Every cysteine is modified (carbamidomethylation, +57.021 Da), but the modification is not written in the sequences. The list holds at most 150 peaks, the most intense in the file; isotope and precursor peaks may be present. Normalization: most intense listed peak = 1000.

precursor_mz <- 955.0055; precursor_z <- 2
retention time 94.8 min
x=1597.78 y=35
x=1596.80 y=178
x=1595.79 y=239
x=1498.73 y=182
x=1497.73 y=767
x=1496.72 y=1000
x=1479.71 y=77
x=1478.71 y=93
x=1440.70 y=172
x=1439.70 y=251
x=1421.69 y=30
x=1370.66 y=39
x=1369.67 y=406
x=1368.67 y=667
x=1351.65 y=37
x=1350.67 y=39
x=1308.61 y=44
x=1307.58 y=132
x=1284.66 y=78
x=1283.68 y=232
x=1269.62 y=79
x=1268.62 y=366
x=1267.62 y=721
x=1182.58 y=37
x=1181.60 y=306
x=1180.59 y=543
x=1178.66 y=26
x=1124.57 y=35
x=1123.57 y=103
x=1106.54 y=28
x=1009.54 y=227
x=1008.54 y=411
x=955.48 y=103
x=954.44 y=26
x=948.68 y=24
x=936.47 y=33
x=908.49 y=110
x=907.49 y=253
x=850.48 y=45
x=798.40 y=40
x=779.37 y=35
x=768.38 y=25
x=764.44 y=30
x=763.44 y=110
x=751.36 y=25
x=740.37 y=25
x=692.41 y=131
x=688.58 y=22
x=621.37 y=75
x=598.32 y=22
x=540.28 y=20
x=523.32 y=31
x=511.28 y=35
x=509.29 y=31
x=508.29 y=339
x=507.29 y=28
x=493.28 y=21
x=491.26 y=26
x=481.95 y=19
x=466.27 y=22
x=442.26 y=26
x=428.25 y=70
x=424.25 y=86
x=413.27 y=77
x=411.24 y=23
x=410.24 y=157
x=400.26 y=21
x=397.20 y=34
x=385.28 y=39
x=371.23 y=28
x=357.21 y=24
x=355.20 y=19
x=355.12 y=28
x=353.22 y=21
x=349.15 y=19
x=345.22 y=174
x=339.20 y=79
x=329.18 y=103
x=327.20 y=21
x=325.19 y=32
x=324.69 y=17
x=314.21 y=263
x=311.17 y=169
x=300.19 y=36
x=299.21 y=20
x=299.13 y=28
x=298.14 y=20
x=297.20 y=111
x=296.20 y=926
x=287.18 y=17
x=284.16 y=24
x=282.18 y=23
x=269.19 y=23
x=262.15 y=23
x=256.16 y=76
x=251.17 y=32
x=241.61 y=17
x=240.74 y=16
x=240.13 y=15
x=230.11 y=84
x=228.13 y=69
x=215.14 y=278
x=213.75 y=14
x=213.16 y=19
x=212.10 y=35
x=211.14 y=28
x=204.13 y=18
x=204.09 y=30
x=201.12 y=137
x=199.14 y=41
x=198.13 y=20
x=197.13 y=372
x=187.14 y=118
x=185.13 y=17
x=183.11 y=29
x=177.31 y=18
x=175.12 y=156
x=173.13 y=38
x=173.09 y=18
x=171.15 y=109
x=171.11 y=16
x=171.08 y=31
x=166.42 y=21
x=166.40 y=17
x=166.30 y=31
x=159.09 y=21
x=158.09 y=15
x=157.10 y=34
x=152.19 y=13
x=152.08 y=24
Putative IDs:
1) ITVVGATSGDTGSAAIYGLR, 99%
Modifications: none; Chemical formula: C82H137N23O29; Precursor error: +0.6 ppm; Intensity explained: 83%; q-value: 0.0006; Measured neutral mass: 1907.996 Da
Fragment matches: y1 175.12 | y3 345.22 | y4 508.29 | y5 621.37 | y6 692.41 | y7 763.44 | y8 850.48 | y9 907.49 | y10 1008.54 | y11 1123.57 | y12 1180.59 | y13 1267.62 | y14 1368.67 | y15 1439.70 | y16 1496.72 | y17 1595.79 | y17++ 798.40 | b2 215.14 | b3 314.21 | b4 413.27 | y1-NH3 158.09 | y4-NH3 491.26 | y11-NH3 1106.54 | y14-H2O 1350.67 | y14-NH3 1351.65 | y15-H2O 1421.69 | y16-H2O 1478.71 | b2-H2O 197.13 | b3-H2O 296.20 | b6-H2O 523.32 | a2 187.14 | a4 385.28 | internal VG 157.10 | internal GL 171.11 | internal VV-CO 171.15 | internal AT 173.09 | internal TV-CO 173.13 | internal TV-H2O 183.11 | internal AI 185.13 | internal VV 199.14 | internal TV 201.12 | internal GAT-H2O 212.10 | internal VGA 228.13 | internal GAT 230.11 | internal VVG 256.16 | internal TVV-H2O 282.18 | internal TVV 300.19 | internal VVGA 327.20 | internal VGAT 329.18 | internal TVVG 357.21 | b2-H2O M+1 198.13 | b3-H2O M+1 297.20 | y4 M+1 509.29 | y7 M+1 764.44 | y9 M+1 908.49 | y10 M+1 1009.54 | y11 M+1 1124.57 | y12 M+1 1181.60 | y13 M+1 1268.62 | y13 M+2 1269.62 | y14 M+1 1369.67 | y14 M+2 1370.66 | y15 M+1 1440.70 | y16-H2O M+1 1479.71 | y16 M+1 1497.73 | y16 M+2 1498.73 | y17 M+1 1596.80

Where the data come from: Proteolysis was carried out with trypsin. Peptides were fragmented with HCD and the spectra were recorded on Q Exactive.